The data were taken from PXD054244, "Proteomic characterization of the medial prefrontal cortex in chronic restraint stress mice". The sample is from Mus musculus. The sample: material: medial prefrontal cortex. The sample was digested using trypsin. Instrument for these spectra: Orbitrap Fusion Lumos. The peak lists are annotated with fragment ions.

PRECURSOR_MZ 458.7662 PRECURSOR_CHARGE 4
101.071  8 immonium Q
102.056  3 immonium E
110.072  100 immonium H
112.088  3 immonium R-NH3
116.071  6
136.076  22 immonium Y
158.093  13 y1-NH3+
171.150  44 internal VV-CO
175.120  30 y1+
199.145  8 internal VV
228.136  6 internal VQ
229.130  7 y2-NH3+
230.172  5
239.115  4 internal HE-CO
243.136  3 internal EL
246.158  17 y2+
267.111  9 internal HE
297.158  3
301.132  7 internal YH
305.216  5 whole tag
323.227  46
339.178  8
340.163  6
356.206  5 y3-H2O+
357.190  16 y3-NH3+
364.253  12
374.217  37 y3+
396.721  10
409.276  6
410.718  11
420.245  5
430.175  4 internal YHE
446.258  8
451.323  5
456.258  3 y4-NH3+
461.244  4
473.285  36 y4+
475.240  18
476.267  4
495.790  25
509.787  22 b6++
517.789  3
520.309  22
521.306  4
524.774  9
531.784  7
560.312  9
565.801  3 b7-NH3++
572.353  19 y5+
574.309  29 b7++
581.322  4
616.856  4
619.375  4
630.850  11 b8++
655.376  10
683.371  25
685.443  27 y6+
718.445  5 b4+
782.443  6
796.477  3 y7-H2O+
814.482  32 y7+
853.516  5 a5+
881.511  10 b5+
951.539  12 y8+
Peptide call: (tmtpro)-VVSQYHELVVQAR
How sure: 0.99
Alternative assignments: none in contention
Modified residues: a TMTpro tag on the N-terminus
Molecular formula: C76[13C]7H135N21[15N]2O23
Theoretical neutral mass: 1831.0277 Da
Explained intensity: 66%
Source protein: MICOS complex subunit Mic60 (Immt, Q8CAQ8)
Residues: 353-365
Protein's organism: Mus musculus